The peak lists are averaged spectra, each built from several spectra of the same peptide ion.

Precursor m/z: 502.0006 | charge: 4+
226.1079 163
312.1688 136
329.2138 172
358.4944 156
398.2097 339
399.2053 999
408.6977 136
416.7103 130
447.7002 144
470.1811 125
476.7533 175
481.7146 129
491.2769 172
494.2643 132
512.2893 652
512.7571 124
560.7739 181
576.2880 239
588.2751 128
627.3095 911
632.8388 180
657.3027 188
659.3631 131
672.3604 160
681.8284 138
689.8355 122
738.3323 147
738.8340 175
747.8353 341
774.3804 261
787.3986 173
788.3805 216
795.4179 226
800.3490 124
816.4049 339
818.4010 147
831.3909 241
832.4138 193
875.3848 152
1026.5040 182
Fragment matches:
ion	m/z
y2 +HR	312.1688
y3 +S	399.2053
y4 +I	512.2893
y5 +D	627.3095
y6 +F	774.3804
y7 +G	831.3909
y8^2 +M	481.7146
b7	816.4049
b7^2	408.6977
b12^2	689.8355
y4-18	494.2643
b2-18	226.1079
b9-17	1026.5040
b13-18^2	738.3323
b13-17^2	738.8340
a3	329.2138
Rank 1: KDITDKDVQMGFDISHR, 99%
PTMs: none; Chemical formula: C85H137N25O29S; Monoisotopic mass: 2003.9735 Da; Bond coverage: 8 of 16

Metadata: Sample: Zea mays. Ions fragmented via CID.